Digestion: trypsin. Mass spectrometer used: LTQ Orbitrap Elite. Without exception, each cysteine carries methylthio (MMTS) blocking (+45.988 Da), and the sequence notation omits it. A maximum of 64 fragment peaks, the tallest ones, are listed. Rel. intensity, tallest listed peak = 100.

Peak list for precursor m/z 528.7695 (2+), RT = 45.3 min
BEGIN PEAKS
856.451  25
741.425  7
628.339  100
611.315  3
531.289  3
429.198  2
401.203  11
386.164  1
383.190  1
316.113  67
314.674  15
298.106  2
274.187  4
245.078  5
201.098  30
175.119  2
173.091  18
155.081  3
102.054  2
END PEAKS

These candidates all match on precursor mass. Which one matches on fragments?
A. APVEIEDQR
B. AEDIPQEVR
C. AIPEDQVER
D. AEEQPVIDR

Which one? B, AEDIPQEVR.

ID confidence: secure, 99%
Annotation:
102.054	immonium E
173.091	a2
175.119	y1
245.078	internal-ED
274.187	y2
298.106	b3-H2O
314.674	y5++
316.113	b3
401.203	a4
429.198	b4
531.289	y4
611.315	y5-NH3
628.339	y5
741.425	y6
856.451	y7